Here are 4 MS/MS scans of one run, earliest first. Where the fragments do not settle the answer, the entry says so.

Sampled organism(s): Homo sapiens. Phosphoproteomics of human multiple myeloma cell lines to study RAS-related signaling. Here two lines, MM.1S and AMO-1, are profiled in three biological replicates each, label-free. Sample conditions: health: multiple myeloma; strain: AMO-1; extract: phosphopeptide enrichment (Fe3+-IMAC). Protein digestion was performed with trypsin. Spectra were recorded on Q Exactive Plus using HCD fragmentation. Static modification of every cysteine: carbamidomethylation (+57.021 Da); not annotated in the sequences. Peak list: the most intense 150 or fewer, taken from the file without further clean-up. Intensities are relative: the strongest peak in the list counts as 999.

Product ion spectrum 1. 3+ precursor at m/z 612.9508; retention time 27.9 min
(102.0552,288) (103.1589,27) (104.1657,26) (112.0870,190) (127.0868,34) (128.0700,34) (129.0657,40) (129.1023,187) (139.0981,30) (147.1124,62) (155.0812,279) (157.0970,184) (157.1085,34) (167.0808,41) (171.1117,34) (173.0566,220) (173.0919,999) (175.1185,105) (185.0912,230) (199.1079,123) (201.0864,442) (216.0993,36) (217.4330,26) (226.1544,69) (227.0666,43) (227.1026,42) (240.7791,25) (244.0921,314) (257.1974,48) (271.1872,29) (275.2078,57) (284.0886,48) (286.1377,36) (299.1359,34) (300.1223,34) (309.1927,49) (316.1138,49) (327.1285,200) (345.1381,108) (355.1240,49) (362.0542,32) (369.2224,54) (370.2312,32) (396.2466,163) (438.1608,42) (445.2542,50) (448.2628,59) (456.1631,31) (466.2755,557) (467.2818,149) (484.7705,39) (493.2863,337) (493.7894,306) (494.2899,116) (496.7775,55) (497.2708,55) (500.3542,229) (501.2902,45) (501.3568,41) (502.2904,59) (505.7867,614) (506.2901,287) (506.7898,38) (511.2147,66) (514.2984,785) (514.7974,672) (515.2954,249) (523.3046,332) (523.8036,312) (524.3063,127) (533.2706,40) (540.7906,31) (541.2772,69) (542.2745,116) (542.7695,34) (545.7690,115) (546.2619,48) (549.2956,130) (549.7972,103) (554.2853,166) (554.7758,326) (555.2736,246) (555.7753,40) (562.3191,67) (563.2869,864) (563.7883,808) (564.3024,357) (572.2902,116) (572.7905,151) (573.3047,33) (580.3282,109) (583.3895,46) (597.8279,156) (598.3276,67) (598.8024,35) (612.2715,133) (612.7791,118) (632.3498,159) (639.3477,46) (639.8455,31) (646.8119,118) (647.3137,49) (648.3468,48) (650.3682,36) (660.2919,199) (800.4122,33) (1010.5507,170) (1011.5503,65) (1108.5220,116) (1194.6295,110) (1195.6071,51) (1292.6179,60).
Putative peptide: AEDGATPSPSNET(ph)PKKK
Posterior probability: 0.95
Matched intensity: 35%
Peaks accounted for:
  102.0552 imm(E)
  129.1023 y1-18
  147.1124 y1
  173.0919 a2
  201.0864 b2
  244.0921 int. DGA
  257.1974 y2-18
  275.2078 y2
  286.1377 int. TPS
  299.1359 int. PSN
  316.1138 b3
  345.1381 int. DGAT
  355.1240 b4-18
  500.3542 y4
  501.3568 y4 isotope
  505.7867 y9-98^2+
  506.2901 y9-98^2+ isotope
  506.7898 y9-98^2+ 2nd isotope
  545.7690 y9-18^2+
  546.2619 y9-17^2+
  549.2956 y10-98^2+
  549.7972 y10-98^2+ isotope
  554.7758 y9^2+
  555.2736 y9^2+ isotope
  555.7753 y9^2+ 2nd isotope
  583.3895 y5-98
  597.8279 y11-98^2+
  598.3276 y11-98^2+ isotope
  646.8119 y11^2+
  647.3137 y11^2+ isotope
  648.3468 y12-98^2+
  1010.5507 y9-98
  1011.5503 y9-98 isotope
  1108.5220 y9
  1194.6295 y11-98
  1292.6179 y11

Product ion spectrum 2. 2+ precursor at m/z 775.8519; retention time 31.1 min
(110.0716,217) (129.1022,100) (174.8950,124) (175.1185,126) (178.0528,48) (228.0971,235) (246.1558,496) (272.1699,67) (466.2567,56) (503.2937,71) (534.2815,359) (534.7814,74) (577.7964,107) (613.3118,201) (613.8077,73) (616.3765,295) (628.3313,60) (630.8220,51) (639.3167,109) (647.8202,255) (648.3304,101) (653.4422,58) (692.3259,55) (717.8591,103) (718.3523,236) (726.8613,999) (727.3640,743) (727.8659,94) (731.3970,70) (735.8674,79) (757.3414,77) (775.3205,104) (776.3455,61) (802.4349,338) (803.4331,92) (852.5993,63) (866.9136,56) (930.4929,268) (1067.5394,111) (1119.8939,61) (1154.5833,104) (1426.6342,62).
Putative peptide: SAS(ph)ASHQADIKEAR
Posterior probability: 0.95
Matched intensity: 75%
Peaks accounted for:
  110.0716 imm(H)
  175.1185 y1
  228.0971 b3-98
  246.1558 y2
  503.2937 y4
  534.2815 y9^2+
  534.7814 y9^2+ isotope
  577.7964 y10^2+
  613.3118 y11^2+
  613.8077 y11^2+ isotope
  616.3765 y5
  647.8202 y12-98^2+
  726.8613 precursor-98^2+
  727.3640 precursor-98^2+ isotope
  727.8659 precursor-98^2+ 2nd isotope
  731.3970 y6
  802.4349 y7
  803.4331 y7 isotope
  930.4929 y8
  1067.5394 y9
  1154.5833 y10

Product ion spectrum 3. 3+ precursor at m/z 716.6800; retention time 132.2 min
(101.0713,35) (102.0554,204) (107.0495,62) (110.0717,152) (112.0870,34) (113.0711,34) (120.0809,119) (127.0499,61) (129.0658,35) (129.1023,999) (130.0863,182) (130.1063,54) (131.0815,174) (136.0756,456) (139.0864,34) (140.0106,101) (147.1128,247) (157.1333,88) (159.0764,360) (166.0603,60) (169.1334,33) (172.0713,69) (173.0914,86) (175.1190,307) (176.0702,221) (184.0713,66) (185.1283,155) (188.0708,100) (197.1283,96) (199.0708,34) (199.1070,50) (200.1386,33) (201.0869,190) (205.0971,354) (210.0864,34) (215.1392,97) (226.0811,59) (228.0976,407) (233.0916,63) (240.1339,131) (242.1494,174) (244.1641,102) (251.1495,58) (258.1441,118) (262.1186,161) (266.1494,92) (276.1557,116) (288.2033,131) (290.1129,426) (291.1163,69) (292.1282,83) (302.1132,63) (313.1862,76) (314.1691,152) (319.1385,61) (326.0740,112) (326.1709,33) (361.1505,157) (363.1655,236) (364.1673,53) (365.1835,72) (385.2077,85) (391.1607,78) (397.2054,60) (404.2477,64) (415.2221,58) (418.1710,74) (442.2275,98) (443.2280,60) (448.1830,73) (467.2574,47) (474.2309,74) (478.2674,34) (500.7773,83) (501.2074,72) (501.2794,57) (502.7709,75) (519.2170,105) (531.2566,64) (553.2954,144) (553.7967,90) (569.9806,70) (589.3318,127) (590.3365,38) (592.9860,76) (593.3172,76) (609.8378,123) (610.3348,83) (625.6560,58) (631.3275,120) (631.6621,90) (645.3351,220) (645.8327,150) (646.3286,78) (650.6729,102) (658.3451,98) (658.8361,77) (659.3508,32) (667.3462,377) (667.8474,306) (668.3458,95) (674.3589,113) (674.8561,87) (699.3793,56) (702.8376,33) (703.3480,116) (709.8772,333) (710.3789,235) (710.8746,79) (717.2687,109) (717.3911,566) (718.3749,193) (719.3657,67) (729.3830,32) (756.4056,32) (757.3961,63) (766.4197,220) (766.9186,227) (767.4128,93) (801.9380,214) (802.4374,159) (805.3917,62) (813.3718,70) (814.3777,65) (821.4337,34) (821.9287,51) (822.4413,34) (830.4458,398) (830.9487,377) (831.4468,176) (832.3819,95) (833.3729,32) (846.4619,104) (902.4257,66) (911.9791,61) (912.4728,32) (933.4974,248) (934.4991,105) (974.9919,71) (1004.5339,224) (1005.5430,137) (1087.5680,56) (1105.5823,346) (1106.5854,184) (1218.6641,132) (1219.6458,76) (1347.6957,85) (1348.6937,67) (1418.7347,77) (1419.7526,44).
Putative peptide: TGS(ph)YGALAEITASKEGQKEK
Posterior probability: 0.98
Matched intensity: 57%
Peaks accounted for:
  101.0713 imm(Q)
  102.0554 imm(E)
  129.0658 int. GA
  129.1023 y1-18
  130.0863 y1-17
  130.1063 y1-18 isotope
  131.0815 a2
  136.0756 imm(Y)
  147.1128 y1
  157.1333 int. AL-28
  159.0764 b2
  173.0914 int. TA
  185.1283 int. AL
  197.1283 int. IT-18
  201.0869 int. AE
  215.1392 int. IT
  228.0976 b3-98
  242.1494 int. GAL
  258.1441 y2-18
  276.1557 y2
  292.1282 int. YGA
  313.1862 int. GALA
  314.1691 int. LAE
  326.0740 b3
  385.2077 int. ALAE
  391.1607 b4-98
  404.2477 y3
  415.2221 y7-17^2+
  448.1830 b5-98
  467.2574 y8^2+
  502.7709 y9^2+
  519.2170 b6-98
  553.2954 y10^2+
  553.7967 y10^2+ isotope
  589.3318 y5
  590.3365 y5 isotope
  609.8378 y11^2+
  610.3348 y11^2+ isotope
  674.3589 y12^2+
  674.8561 y12^2+ isotope
  709.8772 y13^2+
  710.3789 y13^2+ isotope
  710.8746 y13^2+ 2nd isotope
  718.3749 y6
  766.4197 y14^2+
  766.9186 y14^2+ isotope
  801.9380 y15^2+
  802.4374 y15^2+ isotope
  821.4337 y16-18^2+
  821.9287 y16-17^2+
  830.4458 y16^2+
  830.9487 y16^2+ isotope
  831.4468 y16^2+ 2nd isotope
  832.3819 b9-98
  846.4619 y7
  911.9791 y17^2+
  912.4728 y17^2+ isotope
  933.4974 y8
  934.4991 y8 isotope
  974.9919 y19-98^2+
  1004.5339 y9
  1005.5430 y9 isotope
  1087.5680 y10-18
  1105.5823 y10
  1106.5854 y10 isotope
  1218.6641 y11
  1347.6957 y12
  1348.6937 y12 isotope
  1418.7347 y13

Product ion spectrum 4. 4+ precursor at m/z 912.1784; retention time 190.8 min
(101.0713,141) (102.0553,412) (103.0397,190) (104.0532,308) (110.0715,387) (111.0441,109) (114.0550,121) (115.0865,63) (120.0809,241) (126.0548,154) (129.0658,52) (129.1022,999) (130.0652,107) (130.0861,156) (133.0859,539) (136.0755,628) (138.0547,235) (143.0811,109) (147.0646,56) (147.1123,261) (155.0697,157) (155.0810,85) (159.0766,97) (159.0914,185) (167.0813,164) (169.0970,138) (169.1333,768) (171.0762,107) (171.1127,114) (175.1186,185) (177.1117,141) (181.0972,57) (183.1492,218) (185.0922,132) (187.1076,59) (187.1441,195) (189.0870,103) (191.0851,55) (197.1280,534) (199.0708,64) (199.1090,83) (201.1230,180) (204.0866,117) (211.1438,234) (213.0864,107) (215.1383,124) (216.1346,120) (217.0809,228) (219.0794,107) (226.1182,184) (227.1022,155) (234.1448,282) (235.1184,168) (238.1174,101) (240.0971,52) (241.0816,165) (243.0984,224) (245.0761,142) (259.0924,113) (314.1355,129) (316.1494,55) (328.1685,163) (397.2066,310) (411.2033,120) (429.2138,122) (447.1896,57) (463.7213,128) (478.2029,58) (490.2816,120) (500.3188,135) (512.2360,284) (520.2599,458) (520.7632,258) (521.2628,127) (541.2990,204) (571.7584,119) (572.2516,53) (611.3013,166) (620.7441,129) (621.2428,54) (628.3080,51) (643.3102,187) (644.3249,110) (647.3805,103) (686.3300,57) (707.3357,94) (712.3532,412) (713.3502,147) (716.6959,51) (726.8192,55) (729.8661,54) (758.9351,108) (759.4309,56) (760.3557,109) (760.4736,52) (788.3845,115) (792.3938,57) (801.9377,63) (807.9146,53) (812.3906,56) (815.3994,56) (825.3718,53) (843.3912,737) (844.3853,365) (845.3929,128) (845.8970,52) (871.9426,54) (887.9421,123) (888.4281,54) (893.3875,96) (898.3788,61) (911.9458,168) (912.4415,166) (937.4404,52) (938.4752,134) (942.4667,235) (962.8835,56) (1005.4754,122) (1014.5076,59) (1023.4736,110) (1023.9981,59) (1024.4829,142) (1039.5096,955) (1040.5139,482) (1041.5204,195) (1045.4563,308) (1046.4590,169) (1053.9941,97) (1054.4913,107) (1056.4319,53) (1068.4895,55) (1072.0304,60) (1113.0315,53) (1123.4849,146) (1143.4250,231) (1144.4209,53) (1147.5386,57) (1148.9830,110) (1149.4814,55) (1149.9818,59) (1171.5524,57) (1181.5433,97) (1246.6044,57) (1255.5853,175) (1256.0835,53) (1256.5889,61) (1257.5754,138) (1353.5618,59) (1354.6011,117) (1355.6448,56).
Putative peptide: SES(ph)PFRETEPLVSPHQDKLMSMPVMTVDYSK
Posterior probability: 0.70
Also possible: SESPFRET(ph)EPLVSPHQDKLMSMPVMTVDYSK 0.15; anything else 0.15
Peaks accounted for (best match):
  101.0713 imm(Q)
  102.0553 imm(E)
  104.0532 imm(M)
  110.0715 imm(H)
  120.0809 imm(F)
  129.1022 y1-18
  130.0861 y1-17
  136.0755 imm(Y)
  147.1123 y1
  189.0870 a2
  199.0708 b2-18
  199.1090 y3^2+
  216.1346 y2-18
  217.0809 b2
  234.1448 y2
  316.1494 int. TVD
  328.1685 int. MPV
  397.2066 y3
  429.2138 int. PVMT
  447.1896 int. MTVD
  478.2029 int. PHQD
  512.2360 y4
  520.2599 y9^2+
  520.7632 y9^2+ isotope
  521.2628 y9^2+ 2nd isotope
  571.7584 b10-98^2+
  611.3013 y5
  620.7441 b10^2+
  621.2428 b10^2+ isotope
  628.3080 b11-98^2+
  643.3102 int. PVMTVD
  686.3300 b6-98
  712.3532 y6
  713.3502 y6 isotope
  726.8192 b12^2+
  760.3557 int. PFRETE
  815.3994 y14^2+
  825.3718 y7-18
  843.3912 y7
  942.4667 y8
  1005.4754 y17^2+
  1023.9981 b18-98^2+
  1039.5096 y9
  1040.5139 y9 isotope
  1041.5204 y9 2nd isotope
  1045.4563 b9-98
  1046.4590 b9-98 isotope
  1053.9941 y18^2+
  1054.4913 y18^2+ isotope
  1143.4250 b9
  1144.4209 b9 isotope
  1255.5853 b11-98
  1256.5889 b11-98 isotope
  1257.5754 y11
  1353.5618 b11